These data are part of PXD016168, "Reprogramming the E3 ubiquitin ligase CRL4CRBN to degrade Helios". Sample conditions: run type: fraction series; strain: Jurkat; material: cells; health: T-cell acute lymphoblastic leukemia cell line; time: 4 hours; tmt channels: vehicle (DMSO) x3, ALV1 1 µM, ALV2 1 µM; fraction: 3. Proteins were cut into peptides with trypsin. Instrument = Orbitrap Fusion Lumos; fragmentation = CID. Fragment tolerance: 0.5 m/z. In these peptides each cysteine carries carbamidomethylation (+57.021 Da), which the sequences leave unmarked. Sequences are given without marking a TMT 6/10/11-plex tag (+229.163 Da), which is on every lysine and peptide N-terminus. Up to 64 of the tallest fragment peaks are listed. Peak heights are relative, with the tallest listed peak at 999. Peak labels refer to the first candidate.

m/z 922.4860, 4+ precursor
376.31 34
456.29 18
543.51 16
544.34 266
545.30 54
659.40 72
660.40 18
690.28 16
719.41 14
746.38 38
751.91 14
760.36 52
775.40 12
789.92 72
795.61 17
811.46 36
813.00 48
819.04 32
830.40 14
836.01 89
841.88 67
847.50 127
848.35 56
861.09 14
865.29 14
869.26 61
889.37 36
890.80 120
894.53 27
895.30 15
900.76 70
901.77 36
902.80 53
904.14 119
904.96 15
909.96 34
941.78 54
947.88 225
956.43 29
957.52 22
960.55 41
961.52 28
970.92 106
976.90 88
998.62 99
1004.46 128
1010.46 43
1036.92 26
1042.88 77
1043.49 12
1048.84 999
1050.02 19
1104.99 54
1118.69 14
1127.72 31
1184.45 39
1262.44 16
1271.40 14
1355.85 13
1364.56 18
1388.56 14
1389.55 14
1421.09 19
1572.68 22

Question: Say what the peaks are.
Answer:
y3 +PAK 544.34
y4 +D 659.40
y5 +T 760.36
y6 +S 847.50
y7 +L 960.55
b19^2 1127.72
b20^2 +I 1184.45
b24^3 947.88
b25^3 +S 976.90
b27^3 +TD 1048.84
b23-H2O^3 or b23-NH3^3 904.14
y3 M+1 545.30
y4 M+1 660.40
y6 M+1 848.35
y7 M+1 961.52

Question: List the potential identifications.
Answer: SSTFLSHSISNQANVHQSVISSWLSTDPAK (prob. 0.99)

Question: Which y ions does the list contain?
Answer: y3, y4, y5, y6 and y7.

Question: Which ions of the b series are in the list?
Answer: b19, b20, b24, b25 and b27.